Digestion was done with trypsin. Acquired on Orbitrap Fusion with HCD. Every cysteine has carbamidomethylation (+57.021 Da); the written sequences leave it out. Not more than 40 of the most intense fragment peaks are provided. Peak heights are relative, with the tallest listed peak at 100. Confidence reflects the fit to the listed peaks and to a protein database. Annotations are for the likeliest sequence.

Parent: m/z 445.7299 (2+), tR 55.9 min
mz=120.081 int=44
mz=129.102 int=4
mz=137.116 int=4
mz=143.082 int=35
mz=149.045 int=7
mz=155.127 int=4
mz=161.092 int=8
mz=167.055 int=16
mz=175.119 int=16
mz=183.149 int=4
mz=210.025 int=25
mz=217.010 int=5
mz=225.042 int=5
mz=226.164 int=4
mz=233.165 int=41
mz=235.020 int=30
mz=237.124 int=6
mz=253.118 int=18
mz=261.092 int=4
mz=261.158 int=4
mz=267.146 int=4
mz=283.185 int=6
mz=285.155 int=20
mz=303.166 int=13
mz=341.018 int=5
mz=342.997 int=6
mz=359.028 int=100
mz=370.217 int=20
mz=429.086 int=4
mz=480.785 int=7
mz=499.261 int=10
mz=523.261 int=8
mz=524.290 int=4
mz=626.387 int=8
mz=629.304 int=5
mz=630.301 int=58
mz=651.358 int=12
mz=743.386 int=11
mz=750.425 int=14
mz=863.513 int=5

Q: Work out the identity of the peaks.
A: 155.127: y1 +K[+8.0142] | 226.164: y2 +A | 283.185: y3 +G | 370.217: y4 +S | 499.261: y5 +E | 630.301: y6 +M | 743.386: y7 +I | 261.158: b2 +FI | 137.116: y1-18 | 233.165: a2 | 120.081: imm. F

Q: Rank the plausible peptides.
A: FIMESGAK[+8.0142]
P(correct): 0.99

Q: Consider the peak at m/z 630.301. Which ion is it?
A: The peak at m/z 630.301 is assigned to y6, which represents the last 6 residues (MESGAK), charge 1+.

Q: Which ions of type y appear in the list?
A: y1, y2, y3, y4, y5, y6 and y7.

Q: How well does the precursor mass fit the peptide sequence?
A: Calculated m/z 445.7302 implies an error of -0.7 ppm.

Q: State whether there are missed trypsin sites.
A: No missed sites.